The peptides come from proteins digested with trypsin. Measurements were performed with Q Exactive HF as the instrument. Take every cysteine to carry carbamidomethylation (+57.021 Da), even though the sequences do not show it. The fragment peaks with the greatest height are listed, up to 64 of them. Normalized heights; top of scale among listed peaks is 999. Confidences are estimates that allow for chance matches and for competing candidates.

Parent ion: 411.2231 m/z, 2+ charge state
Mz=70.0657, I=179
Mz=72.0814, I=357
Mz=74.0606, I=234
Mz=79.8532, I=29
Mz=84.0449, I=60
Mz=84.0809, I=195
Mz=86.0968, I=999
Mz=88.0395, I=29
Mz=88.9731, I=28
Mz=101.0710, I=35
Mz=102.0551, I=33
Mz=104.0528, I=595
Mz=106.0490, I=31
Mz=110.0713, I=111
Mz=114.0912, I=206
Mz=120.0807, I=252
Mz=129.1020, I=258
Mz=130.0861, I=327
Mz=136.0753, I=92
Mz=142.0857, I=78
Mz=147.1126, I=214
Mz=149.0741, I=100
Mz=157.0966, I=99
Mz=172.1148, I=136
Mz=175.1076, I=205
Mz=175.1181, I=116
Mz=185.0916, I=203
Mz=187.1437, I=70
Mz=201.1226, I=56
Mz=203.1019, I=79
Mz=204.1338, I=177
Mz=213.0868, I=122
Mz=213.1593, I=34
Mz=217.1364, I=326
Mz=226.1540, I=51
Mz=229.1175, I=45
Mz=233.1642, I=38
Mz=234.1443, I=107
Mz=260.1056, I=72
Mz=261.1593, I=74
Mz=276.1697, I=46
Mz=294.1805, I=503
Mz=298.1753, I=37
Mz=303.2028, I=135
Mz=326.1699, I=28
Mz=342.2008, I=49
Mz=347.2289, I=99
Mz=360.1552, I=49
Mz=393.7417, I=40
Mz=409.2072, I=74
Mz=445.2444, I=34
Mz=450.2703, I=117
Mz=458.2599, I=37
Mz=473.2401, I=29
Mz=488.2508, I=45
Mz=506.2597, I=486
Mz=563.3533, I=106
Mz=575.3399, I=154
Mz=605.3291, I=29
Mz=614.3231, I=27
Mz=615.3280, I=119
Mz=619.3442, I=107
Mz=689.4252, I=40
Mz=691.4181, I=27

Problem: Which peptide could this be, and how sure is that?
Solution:
1. TTLPDFK | 99%

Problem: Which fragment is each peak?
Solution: 70.07 -> imm(P), 74.06 -> a1+, 84.08 -> imm(K-NH3), 86.10 -> imm(L/I), 88.04 -> imm(D), 120.08 -> imm(F), 129.10 -> y1-H2O+, 130.09 -> y1-NH3+, 147.11 -> y1+, 175.11 -> a2+, 185.09 -> b2-H2O+, 203.10 -> b2+, 213.09 -> internal PD, 276.17 -> y2-H2O+, 294.18 -> y2+, 298.18 -> b3-H2O+, 326.17 -> internal LPD, 360.16 -> internal PDF, 409.21 -> y3+, 473.24 -> internal LPDF, 488.25 -> y4-H2O+, 506.26 -> y4+, 619.34 -> y5+

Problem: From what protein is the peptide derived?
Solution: Sorting nexin (A0A5K4E8I5), residues 67 to 73 (other genes whose proteins hold it: 1).

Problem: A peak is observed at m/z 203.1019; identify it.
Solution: The signal at m/z 203.1019 corresponds to b2+, namely the first 2 residues (TT), charge 1+.